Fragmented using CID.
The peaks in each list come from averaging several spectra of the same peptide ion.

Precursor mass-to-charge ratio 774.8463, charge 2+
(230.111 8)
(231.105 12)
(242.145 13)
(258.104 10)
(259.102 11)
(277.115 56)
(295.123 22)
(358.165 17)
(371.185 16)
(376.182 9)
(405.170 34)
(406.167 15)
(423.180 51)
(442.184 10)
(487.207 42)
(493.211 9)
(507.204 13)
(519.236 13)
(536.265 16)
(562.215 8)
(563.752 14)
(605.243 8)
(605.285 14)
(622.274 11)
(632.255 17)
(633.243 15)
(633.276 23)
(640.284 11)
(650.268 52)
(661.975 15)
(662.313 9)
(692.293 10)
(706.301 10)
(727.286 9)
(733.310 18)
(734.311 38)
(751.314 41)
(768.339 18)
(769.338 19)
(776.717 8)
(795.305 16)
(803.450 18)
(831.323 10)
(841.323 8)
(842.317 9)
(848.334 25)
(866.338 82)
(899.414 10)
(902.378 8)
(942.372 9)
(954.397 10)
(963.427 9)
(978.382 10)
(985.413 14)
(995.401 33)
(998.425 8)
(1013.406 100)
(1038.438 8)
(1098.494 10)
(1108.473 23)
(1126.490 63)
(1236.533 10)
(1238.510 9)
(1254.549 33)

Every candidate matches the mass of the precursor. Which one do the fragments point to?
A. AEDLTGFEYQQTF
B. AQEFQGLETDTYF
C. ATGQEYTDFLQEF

ATGQEYTDFLQEF, candidate C. The b and y ions that match come to 1 for A, 0 for B and 12 for C.

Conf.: high, 99%
Labelled peaks: {"230.111": "b3", "242.145": "LQ internal", "258.104": "QE internal", "277.115": "y2-18", "295.123": "y2", "358.165": "b4", "371.185": "LQE internal", "376.182": "DFL internal", "405.170": "y3-18", "406.167": "y3-18+i", "423.180": "y3", "487.207": "b5", "519.236": "y4-17", "536.265": "y4", "622.274": "a6", "632.255": "b6-18", "633.243": "b6-17", "650.268": "b6", "733.310": "b7-18", "751.314": "b7", "848.334": "b8-18", "866.338": "b8", "985.413": "a9", "995.401": "b9-18", "1013.406": "b9", "1098.494": "a10", "1108.473": "b10-18", "1126.490": "b10", "1236.533": "b11-18", "1254.549": "b11"}